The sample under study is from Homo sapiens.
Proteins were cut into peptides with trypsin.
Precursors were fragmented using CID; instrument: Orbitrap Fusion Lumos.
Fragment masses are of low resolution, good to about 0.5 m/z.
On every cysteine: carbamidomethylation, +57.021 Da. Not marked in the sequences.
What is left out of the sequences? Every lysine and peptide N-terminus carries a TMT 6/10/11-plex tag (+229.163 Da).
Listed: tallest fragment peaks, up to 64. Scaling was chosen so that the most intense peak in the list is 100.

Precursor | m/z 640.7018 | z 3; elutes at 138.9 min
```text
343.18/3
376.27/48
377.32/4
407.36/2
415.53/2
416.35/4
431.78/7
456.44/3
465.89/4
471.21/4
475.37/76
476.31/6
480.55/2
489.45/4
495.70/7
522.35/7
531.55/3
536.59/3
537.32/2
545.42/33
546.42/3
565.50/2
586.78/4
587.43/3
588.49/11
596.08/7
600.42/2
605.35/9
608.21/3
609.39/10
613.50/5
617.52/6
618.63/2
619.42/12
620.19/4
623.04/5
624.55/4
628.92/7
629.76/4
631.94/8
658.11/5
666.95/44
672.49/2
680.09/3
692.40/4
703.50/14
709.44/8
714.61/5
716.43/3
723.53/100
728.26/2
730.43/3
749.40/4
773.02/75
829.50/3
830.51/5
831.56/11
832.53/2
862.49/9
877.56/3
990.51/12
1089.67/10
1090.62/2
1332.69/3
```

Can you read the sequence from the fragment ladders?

At charge 3+, a precursor m/z of 640.7018 gives a neutral mass of 1919.084 Da.

Series: y; read from: C-terminus; start: water plus a proton (19.018):
y1 376.27: +357.25 = K(+229.16)
y2 475.37: +99.10 = V
y3 588.49: +113.12 = L/I
y4 703.50: +115.01 = D
y5 831.56: +128.06 = Q
Final y -> MH+: 1088.53 = unidentified residues

b series, read from the N-terminus, starting from a proton (1.007):
b? 605.35: +604.34 = unidentified residues
b? 692.40: +87.05 = S
b? 749.40: +57.00 = G
b? 862.49: +113.09 = L/I
b? 990.51: +128.02 = Q
b? 1089.67: +99.16 = V
b? 1332.69: +243.02 = maybe D + Q, or E + N, or G + W, or R + S; order not shown
Remaining mass between the last b ion and MH+ - H2O: 569.39 = unidentified residues

These steps get as far as <604.34>SGLQVQDLVK, leaving the gaps open. Leu and Ile weigh the same, so both are written L.

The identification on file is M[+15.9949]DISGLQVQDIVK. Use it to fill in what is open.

The gap of 604.34 is [+229.1629]-M[+15.9949]DI, calculated 604.309.
Whole peptide: calculated 1919.080 Da, measured 1919.084.

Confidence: 99%
Marked peaks:
y1: 376.27
y5++: 416.35
b6++: 431.78
y6++: 465.89
y2: 475.37
y2 isotope: 476.31
b8++: 545.42
b3-H2O: 587.43
y3: 588.49
b3: 605.35
b9++: 609.39
b10++: 666.95
b4: 692.40
y4: 703.50
b11++: 723.53
b5: 749.40
y5: 831.56
y5 isotope: 832.53
b6: 862.49
b7: 990.51
b8: 1089.67
b8 isotope: 1090.62
b10: 1332.69